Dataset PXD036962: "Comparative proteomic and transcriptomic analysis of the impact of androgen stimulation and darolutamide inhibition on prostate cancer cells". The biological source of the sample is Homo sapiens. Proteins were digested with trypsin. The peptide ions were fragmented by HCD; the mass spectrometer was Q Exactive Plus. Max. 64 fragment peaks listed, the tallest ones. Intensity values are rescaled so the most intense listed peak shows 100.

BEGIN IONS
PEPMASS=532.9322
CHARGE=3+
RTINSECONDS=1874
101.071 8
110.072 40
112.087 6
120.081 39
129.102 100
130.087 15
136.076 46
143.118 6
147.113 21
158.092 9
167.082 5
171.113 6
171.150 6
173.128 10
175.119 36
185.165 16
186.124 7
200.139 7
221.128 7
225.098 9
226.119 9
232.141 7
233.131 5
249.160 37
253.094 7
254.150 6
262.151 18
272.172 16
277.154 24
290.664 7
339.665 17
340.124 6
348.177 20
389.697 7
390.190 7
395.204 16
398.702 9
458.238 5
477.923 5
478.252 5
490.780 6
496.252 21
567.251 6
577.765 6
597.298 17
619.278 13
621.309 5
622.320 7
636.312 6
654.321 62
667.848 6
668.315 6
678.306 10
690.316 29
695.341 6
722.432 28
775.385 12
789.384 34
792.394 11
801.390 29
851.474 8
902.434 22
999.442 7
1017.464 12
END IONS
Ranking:
* KNISHDTFGTTYGR [99%]
Modifications: none; Explained intensity: 48%; Cleavages seen: 10 of 13; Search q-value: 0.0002; Organism: Homo sapiens; Precursor neutral mass: 1595.775 Da
Fragment ions:
m/z 175.119: y1 +R
m/z 232.141: y2 +G
m/z 395.204: y3 +Y
m/z 496.252: y4 +T
m/z 597.298: y5 +T
m/z 654.321: y6 +G
m/z 801.390: y7 +F
m/z 902.434: y8 +T
m/z 1017.464: y9 +D
m/z 577.765: y10++ +H
m/z 290.664: b5++
m/z 695.341: b6 +D
m/z 348.177: b6++
m/z 398.702: b7++ +T
m/z 158.092: y1-NH3
m/z 636.312: y6-H2O
m/z 226.119: b2-NH3
m/z 339.665: b6-NH3++
m/z 389.697: b7-H2O++
m/z 390.190: b7-NH3++
m/z 225.098: internal SH
m/z 253.094: internal HD
m/z 340.124: internal SHD
m/z 110.072: imm(H)
m/z 112.087: imm(R-NH3)
m/z 120.081: imm(F)
m/z 136.076: imm(Y)